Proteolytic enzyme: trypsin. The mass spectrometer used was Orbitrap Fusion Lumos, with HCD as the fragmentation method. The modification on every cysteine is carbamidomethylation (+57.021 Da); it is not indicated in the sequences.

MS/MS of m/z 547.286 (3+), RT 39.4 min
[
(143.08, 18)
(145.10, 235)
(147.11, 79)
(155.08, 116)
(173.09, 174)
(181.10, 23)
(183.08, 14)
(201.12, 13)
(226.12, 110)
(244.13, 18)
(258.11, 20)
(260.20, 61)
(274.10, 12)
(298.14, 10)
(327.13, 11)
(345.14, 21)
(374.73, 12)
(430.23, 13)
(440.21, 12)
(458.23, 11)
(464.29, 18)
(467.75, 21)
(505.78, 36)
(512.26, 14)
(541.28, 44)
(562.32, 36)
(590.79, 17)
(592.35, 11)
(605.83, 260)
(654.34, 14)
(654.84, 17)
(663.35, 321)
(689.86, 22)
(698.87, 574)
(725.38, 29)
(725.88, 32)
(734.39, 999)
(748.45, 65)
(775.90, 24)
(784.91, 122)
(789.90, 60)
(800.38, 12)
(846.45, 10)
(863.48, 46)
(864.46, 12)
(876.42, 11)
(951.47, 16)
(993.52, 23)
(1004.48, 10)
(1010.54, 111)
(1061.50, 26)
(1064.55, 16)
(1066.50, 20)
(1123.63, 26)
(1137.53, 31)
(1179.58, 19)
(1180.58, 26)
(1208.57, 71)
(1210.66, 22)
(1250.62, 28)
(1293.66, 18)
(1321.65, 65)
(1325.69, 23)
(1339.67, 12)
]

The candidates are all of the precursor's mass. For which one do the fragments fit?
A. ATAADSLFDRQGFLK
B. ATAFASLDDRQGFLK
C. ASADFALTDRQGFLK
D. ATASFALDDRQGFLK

Answer: A

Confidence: 0.99
Annotated peaks: 143.08 is int(AA), 145.10 is a2, 147.11 is y1, 155.08 is b2-H2O, 173.09 is b2, 201.12 is int(SL), 226.12 is b3-H2O, 244.13 is b3, 258.11 is int(AAD), 260.20 is y2, 274.10 is int(ADS), 345.14 is int(AADS), 374.73 is y6(2+), 464.29 is y4, 505.78 is y8(2+), 541.28 is precursor-H2O(3+), 562.32 is y9(2+), 592.35 is y5, 605.83 is y10(2+), 654.34 is y11-H2O(2+), 654.84 is y11-NH3(2+), 663.35 is y11(2+), 689.86 is y12-H2O(2+), 698.87 is y12(2+), 725.38 is y13-H2O(2+), 725.88 is y13-H2O(2+) isotope, 734.39 is y13(2+), 748.45 is y6, 775.90 is y14-H2O(2+), 784.91 is y14(2+), 846.45 is y7-NH3, 863.48 is y7, 993.52 is y8-NH3, 1010.54 is y8, 1123.63 is y9, 1210.66 is y10, 1325.69 is y11